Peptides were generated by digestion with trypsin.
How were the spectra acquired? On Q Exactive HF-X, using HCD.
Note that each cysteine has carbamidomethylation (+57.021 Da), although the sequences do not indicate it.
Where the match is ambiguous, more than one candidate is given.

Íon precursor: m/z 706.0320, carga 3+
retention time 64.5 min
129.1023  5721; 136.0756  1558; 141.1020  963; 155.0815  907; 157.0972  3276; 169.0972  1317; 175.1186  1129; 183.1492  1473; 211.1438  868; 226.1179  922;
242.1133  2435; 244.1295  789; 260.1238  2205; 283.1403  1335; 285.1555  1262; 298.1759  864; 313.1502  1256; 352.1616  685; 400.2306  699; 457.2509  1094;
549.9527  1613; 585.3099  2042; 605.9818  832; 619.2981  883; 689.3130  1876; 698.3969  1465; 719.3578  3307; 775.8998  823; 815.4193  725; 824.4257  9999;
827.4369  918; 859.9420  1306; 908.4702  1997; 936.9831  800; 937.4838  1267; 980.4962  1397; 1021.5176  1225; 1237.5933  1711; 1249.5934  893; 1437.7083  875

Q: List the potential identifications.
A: GVSGPAPISISEGHELGAGPAGR
Chance of being right: 99%
Lower-ranked matches: none found

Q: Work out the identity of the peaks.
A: 175.1186 (y1 +R) | 400.2306 (y4 +PAG) | 457.2509 (y5 +G) | 585.3099 (y7 +GA) | 698.3969 (y8 +L) | 827.4369 (y9 +E) | 1021.5176 (y11 +GH) | 1237.5933 (y13 +SE) | 619.2981 (y13 2+) | 1437.7083 (y15 +SI) | 719.3578 (y15 2+) | 775.8998 (y16 2+ +I) | 824.4257 (y17 2+ +P) | 859.9420 (y18 2+ +A) | 908.4702 (y19 2+ +P) | 936.9831 (y20 2+ +G) | 980.4962 (y21 2+ +S) | 157.0972 (b2 +GV) | 244.1295 (b3 +S) | 815.4193 (y17-H2O 2+) | 226.1179 (b3-H2O) | 283.1403 (b4-H2O) | 129.1023 (a2) | 141.1020 (internal PA-CO) | 155.0815 (internal GP) | 169.0972 (internal PA) | 183.1492 (internal PI-CO) | 211.1438 (internal PI) | 242.1133 (internal SGP) | 298.1759 (internal PIS) | 313.1502 (internal SGPA) | 937.4838 (y20 2+ isotope)

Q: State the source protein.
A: Ribosome biogenesis regulatory protein (A0A0F7SEJ5), residues 200 to 222.